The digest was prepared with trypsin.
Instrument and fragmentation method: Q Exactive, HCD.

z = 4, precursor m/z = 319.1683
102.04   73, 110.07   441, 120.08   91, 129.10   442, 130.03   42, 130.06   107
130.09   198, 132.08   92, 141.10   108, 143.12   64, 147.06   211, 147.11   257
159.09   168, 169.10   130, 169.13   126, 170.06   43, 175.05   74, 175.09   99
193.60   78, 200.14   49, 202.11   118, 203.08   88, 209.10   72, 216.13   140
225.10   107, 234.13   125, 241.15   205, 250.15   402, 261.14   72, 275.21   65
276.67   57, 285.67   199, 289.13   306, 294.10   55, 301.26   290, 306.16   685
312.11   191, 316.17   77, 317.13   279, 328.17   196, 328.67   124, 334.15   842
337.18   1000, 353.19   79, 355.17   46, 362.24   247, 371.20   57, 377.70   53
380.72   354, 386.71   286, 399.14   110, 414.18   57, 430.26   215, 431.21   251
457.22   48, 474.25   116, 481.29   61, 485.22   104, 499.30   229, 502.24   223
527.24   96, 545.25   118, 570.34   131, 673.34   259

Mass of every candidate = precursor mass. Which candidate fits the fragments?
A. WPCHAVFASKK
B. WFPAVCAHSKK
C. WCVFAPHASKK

Answer: B
Matched b and y ions by option: 3 for A, 13 for B and 5 for C.

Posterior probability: 0.99
Explained peaks: {"y6²⁺": 337.18, "b2": 334.15, "a2": 306.16, "y1-H2O": 129.10, "Imm-H": 110.07, "y4²⁺": 250.15, "y7²⁺": 386.71, "y6": 673.34, "y1": 147.11, "b3": 431.21, "y3": 362.24, "y4": 499.30, "b4": 502.24, "int(CA-CO)": 147.06, "y4-H2O²⁺": 241.15, "y5²⁺": 285.67, "y1-NH3": 130.09, "y6-H2O²⁺": 328.17, "int(CAH)": 312.11, "Imm-W": 159.09, "int(SK)": 216.13, "y5": 570.34, "int(PA)": 169.10, "y6-NH3²⁺": 328.67, "a4": 474.25, "int(CAHS)": 399.14, "int(PA-CO)": 141.10, "int(HS)": 225.10, "int(VC-CO)": 175.09, "Imm-F": 120.08, "int(VC)": 203.08, "int(HSK)": 353.19, "int(FPA)": 316.17, "int(CA)": 175.05, "int(AH)": 209.10, "y2": 275.21, "y4-H2O": 481.29, "y5-H2O²⁺": 276.67, "y7-H2O²⁺": 377.70}